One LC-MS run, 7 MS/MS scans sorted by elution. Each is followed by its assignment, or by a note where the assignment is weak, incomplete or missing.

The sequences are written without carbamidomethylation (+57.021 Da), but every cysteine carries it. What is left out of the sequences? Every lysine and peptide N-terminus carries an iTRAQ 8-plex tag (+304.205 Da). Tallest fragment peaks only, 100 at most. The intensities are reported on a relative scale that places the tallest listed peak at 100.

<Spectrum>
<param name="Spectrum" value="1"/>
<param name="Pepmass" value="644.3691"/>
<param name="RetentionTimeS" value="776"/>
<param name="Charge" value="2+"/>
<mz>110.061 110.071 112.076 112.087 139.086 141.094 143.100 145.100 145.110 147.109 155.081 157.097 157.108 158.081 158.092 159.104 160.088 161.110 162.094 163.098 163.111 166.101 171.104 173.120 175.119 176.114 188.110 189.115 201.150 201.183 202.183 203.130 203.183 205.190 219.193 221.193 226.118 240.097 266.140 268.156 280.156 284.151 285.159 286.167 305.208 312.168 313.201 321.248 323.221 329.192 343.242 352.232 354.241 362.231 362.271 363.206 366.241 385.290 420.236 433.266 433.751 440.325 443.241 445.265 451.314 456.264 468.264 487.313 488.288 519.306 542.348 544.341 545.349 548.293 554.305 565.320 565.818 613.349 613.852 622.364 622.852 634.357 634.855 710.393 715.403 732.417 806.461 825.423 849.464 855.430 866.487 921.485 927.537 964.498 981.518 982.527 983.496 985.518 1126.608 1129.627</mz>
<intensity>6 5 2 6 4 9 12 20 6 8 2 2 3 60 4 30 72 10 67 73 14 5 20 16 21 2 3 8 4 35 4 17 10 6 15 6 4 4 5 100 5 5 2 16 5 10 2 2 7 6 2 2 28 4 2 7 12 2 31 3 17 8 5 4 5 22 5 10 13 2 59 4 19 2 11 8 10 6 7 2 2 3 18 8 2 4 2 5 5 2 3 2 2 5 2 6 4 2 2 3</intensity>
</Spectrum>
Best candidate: DVGRPQPGR at M+2
Confidence: 0.60
Not ruled out: anything else, 0.40
Precursor neutral mass: 1286.724 Da (M+2 peak)
Matched peaks:
b1	420.236
y1	175.119
precursor-NH3 2+	634.855
y8 2+	433.751
y5	554.305
y3-NH3	312.168
y6	710.393
imm R-NH3	112.087
y3	329.192
y8-NH3	849.464
y1-NH3	158.092
b4	732.417
precursor-H2O 2+	634.357
y8	866.487
y1-H2O	157.108
b4-NH3	715.403
b2	519.306

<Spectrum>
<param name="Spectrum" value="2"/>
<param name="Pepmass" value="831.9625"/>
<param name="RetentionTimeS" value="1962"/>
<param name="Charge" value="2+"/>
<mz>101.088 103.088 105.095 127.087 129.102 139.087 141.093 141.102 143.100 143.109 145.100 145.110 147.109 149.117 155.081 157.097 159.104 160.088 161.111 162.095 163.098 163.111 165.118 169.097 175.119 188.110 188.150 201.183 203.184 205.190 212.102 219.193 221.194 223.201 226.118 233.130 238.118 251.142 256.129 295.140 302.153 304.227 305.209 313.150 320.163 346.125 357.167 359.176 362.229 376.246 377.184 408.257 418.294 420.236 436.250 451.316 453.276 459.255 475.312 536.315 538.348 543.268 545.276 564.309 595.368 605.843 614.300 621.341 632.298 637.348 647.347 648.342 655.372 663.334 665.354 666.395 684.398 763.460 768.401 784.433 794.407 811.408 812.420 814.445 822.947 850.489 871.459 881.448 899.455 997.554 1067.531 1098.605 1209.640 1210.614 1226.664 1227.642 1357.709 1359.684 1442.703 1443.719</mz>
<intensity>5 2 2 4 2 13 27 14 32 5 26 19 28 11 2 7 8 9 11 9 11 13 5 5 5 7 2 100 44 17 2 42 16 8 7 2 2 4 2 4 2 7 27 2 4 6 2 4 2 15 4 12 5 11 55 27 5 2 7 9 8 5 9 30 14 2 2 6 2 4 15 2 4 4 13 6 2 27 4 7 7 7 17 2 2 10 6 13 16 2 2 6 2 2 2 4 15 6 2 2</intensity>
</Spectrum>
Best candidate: MQTFSPAGSK at M+1
Confidence: 0.99
Mods: only the fixed ones; Precursor neutral mass: 1661.910 Da (M+1 peak)
Matched peaks:
b1	436.250
b2	564.309
y1	451.316
tag ion	305.209
y5	763.460
b4	812.420
b5	899.455
b3-H2O	647.347
y3	595.368
b3	665.354
b5-H2O	881.448
a1	408.257
y6	850.489
a2	536.315
y2	538.348
a4	784.433
PAG internal	226.118
b4-H2O	794.407
a5	871.459
y8	1098.605
y7	997.554
y9-NH3	1209.640
SPAG internal	313.150
SPA internal	256.129
SPA-H2O internal	238.118
precursor-NH3 2+	822.947
y9	1226.664

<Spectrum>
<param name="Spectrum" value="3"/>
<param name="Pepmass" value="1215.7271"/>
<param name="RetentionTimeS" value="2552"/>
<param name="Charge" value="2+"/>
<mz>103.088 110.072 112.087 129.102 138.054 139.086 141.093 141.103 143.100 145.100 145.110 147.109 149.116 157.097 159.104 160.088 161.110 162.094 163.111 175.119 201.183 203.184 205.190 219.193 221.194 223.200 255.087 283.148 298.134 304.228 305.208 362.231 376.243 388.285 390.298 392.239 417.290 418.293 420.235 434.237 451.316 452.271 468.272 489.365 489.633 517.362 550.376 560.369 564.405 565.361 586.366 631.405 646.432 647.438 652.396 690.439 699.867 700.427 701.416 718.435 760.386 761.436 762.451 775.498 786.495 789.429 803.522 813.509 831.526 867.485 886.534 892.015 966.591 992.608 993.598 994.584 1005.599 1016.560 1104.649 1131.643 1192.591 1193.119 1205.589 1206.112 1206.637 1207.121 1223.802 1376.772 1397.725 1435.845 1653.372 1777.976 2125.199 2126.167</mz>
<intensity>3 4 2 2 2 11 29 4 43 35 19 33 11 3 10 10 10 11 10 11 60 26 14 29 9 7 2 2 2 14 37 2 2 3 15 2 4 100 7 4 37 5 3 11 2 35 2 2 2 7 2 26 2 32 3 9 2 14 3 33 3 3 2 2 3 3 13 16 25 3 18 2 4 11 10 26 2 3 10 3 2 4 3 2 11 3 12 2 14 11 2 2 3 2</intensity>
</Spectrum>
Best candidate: LVNSLYPDGSKPVK at M+1
Confidence: 0.99
Mods: only the fixed ones; Precursor neutral mass: 2429.440 Da (M+1 peak)
Matched peaks:
b1	418.293
y1	451.316
b2	517.362
b4	718.435
y3	647.438
b6	994.584
b3	631.405
b5	831.526
b5-H2O	813.509
a1	390.298
b4-H2O	700.427
a5	803.522
y6	1223.802
a2	489.365
y8	1435.845
a4	690.439
a6	966.591
b4-NH3	701.416
b11 2+	892.015
y2	550.376

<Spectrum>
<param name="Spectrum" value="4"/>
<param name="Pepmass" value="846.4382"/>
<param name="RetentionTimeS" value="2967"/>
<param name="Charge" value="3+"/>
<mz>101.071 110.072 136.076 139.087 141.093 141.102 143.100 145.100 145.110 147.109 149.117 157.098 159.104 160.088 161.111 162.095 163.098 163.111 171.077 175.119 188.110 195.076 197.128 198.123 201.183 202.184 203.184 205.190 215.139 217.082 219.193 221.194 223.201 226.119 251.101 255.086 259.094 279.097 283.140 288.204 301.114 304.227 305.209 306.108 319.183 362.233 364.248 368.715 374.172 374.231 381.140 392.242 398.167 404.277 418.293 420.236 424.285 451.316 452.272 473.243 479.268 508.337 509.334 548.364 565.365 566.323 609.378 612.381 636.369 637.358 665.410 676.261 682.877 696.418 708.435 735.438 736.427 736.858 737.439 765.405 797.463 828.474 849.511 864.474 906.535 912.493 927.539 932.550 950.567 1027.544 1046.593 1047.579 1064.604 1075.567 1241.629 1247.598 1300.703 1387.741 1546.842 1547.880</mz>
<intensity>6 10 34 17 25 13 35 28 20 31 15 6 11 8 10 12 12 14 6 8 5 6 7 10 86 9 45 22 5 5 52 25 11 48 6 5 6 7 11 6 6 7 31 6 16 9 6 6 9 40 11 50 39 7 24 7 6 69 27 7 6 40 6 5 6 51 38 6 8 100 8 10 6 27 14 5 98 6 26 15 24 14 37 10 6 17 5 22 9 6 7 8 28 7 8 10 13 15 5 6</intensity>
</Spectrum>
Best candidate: FNAVLTNPQGDYDTSTGK at M+1
Confidence: 0.98
Mods: only the fixed ones; Precursor neutral mass: 2536.293 Da (M+1 peak)
Matched peaks:
b3	637.358
b4	736.427
y1	451.316
b2	566.323
y2	508.337
PQGD internal	398.167
y3	609.378
b5	849.511
imm Y	136.076
tag ion	305.209
b7	1064.604
y4	696.418
y5	797.463
b6-H2O	932.550
y6	912.493
a4	708.435
PQG internal	283.140
y9	1247.598
b6	950.567
b7-NH3	1047.579
b7-H2O	1046.593
imm Q	101.071
y11 2+	736.858
a1	424.285
QGD internal	301.114

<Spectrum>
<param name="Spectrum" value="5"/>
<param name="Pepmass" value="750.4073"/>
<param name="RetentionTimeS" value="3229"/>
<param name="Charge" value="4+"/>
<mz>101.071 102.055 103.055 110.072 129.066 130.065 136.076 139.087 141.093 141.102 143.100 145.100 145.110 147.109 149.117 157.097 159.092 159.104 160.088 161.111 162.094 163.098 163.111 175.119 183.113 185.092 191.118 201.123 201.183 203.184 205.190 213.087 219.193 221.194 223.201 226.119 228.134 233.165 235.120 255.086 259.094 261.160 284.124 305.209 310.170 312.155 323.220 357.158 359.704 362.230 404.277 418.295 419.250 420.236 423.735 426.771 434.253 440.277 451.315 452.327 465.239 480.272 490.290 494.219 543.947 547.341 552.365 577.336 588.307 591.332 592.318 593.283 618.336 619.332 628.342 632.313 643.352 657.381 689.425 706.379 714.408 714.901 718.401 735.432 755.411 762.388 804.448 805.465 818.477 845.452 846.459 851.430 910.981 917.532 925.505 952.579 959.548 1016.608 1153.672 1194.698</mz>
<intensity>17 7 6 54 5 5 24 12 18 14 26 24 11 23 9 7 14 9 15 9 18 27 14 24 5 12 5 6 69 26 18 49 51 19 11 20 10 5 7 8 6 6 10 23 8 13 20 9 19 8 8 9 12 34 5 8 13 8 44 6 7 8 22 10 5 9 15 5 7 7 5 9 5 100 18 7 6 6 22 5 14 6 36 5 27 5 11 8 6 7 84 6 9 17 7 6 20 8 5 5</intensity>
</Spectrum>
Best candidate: GGAEVQIFAPDVPQMHVIDHTK at M+1
Confidence: 0.99
Mods: only the fixed ones; Precursor neutral mass: 2997.600 Da (M+1 peak)
Matched peaks:
b4	619.332
b6	846.459
imm H	110.072
y1	451.315
b5	718.401
y10 2+	755.411
tag ion	305.209
b3	490.290
y3	689.425
b7	959.548
imm Q	101.071
y5	917.532
y2	552.365
PDV internal	312.155
b2	419.250
y4	804.448
PQMH internal	494.219
APD internal	284.124
PQMHV internal	593.283
y13 2+	910.981
PQM internal	357.158
y6	1016.608
b1	362.230
imm E	102.055
y7	1153.672
y7 2+	577.336

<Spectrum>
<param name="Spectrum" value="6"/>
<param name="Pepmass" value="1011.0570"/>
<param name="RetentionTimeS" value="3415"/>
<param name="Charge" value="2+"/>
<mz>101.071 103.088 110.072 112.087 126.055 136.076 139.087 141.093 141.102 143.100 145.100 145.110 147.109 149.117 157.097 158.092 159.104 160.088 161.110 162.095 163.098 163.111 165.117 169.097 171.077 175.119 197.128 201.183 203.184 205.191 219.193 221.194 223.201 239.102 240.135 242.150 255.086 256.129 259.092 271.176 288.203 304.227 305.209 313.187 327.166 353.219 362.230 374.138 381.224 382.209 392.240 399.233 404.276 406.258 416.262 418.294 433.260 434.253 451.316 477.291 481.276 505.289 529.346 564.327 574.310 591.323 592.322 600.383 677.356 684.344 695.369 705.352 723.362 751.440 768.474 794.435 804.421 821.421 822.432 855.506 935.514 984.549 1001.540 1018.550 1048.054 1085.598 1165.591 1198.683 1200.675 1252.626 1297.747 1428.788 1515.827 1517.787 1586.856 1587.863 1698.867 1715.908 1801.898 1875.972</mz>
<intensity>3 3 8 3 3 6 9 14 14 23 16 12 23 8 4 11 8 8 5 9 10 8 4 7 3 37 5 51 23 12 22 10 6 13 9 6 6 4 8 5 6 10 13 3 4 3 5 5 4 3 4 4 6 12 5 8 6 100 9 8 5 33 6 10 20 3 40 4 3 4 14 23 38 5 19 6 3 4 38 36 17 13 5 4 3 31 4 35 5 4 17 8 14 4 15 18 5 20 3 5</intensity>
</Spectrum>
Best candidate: EASMVITESPAALQLR at M+1
Confidence: 0.99
Mods: only the fixed ones; Precursor neutral mass: 2020.099 Da (M+1 peak)
Matched peaks:
b1	434.253
b3	592.322
b5	822.432
b4	723.362
y1	175.119
y8	855.506
y11	1198.683
b2	505.289
y10	1085.598
b4-H2O	705.352
b3-H2O	574.310
b14-NH3	1715.908
y7	768.474
y15 iso1	1587.863
b6	935.514
y12	1297.747
y15	1586.856
a4	695.369
PA-CO internal	141.102
y14	1515.827
y9	984.549
a1	406.258
y1-NH3	158.092
a3	564.327
PAA internal	240.135
y13	1428.788
a2	477.291
PA internal	169.097
a5	794.435
y2	288.203
LQ internal	242.150
y4	529.346
precursor-H2O 2+	1001.540
y7-NH3	751.440
y2-NH3	271.176
PAALQ internal	481.276
y3	416.262
b8	1165.591
SPA internal	256.129
SPAA internal	327.166
b7-H2O	1018.550
y3-NH3	399.233
y5	600.383
b9	1252.626
imm Q	101.071
PAAL internal	353.219
b5-H2O	804.421
ALQ internal	313.187
imm R-NH3	112.087
y11-NH3 2+	591.323

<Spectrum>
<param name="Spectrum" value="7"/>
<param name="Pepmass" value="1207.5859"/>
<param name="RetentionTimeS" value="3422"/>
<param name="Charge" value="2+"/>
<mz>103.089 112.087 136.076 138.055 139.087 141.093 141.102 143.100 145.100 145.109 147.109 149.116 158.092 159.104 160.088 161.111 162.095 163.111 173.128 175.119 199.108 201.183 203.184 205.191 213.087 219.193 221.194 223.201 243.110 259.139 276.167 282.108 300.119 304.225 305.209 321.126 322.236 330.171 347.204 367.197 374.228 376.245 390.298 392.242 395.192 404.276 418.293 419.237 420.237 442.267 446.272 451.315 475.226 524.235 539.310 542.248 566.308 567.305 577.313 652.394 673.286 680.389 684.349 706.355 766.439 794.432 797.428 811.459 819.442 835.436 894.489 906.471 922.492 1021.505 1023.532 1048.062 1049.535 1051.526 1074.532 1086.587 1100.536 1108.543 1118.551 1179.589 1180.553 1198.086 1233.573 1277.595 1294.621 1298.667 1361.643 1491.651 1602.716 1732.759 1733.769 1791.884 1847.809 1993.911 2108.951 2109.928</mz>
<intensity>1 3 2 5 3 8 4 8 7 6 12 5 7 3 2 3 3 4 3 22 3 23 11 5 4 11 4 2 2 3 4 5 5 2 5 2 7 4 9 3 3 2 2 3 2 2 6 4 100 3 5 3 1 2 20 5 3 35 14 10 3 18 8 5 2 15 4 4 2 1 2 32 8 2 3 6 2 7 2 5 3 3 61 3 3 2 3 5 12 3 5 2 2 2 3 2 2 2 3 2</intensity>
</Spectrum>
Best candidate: DFLNQEGADPDSIEMVATR at M+2
Confidence: 0.99
Mods: only the fixed ones; Precursor neutral mass: 2413.157 Da (M+2 peak)
Matched peaks:
b1	420.237
y10	1118.551
b2	567.305
y8	906.471
y1	175.119
a2	539.310
b3	680.389
b4	794.432
y5	577.313
b9	1294.621
a3	652.394
y3	347.204
b5	922.492
b6	1051.526
y1-NH3	158.092
y4	446.272
y6	706.355
PDS internal	300.119
PDSIE internal	542.248
b9-NH3	1277.595
PDS-H2O internal	282.108
y13	1361.643
DP internal	213.087
y3-NH3	330.171
y2	276.167
y2-NH3	259.139
a1	392.242
y11	1233.573
y10-H2O	1100.536
b8	1179.589
PDSIEM internal	673.286
imm R-NH3	112.087
y16 iso1	1733.769
b7	1108.543
y7	819.442
y16	1732.759
y9	1021.505
a4	766.439
precursor-NH3 2+	1198.086
NQ internal	243.110

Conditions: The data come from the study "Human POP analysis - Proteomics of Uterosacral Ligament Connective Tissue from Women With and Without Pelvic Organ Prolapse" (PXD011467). Taxonomy: Homo sapiens. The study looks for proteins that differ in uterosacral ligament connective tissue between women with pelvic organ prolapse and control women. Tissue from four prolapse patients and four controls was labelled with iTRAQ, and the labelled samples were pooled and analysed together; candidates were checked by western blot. Experimental condition: material: uterosacral ligament connective tissue. The proteins underwent trypsin digestion. Source instrument: Q Exactive.